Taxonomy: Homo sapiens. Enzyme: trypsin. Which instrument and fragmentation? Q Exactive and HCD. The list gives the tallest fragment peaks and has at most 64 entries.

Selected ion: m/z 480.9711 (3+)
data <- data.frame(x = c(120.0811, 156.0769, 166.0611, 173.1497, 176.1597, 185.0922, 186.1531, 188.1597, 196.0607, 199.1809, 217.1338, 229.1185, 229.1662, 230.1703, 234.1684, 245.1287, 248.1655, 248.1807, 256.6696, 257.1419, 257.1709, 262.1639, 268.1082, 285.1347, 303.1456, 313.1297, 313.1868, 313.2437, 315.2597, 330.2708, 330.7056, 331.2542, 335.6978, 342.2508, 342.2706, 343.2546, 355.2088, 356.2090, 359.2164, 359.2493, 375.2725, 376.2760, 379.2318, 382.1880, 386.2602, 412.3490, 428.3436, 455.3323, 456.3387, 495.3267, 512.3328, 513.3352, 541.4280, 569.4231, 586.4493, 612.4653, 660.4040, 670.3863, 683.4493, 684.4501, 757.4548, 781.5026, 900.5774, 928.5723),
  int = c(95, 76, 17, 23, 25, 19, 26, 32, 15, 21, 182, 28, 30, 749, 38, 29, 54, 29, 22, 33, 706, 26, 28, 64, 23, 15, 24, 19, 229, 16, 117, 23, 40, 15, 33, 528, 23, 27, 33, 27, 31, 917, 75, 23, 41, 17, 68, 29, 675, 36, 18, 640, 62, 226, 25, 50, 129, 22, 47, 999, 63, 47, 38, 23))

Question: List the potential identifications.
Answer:
- (tmt)-ILIDPFHK(tmt) (prob. 99%)

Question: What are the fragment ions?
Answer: {"376.2760": "y1", "513.3352": "y2", "257.1709": "y2^2", "660.4040": "y3", "330.7056": "y3^2", "757.4548": "y4", "379.2318": "y4^2", "343.2546": "b1", "456.3387": "b2", "569.4231": "b3", "684.4501": "b4", "781.5026": "b5", "928.5723": "b6", "359.2493": "y1-17", "495.3267": "y2-18", "315.2597": "a1", "428.3436": "a2", "541.4280": "a3", "900.5774": "a6", "217.1338": "int PF-28", "229.1185": "int ID", "245.1287": "int PF", "257.1419": "int FH-28", "285.1347": "int FH", "382.1880": "int PFH", "120.0811": "imm(F)", "230.1703": "intact tag"}

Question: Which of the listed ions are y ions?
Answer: y1, y2, y3 and y4.

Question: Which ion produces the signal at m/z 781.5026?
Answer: m/z 781.5026 is due to b5, that is, the first 5 residues (ILIDP), charge 1+.

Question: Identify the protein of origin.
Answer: Large ribosomal subunit protein eL15 (RPL15, P61313), residues 133 to 140.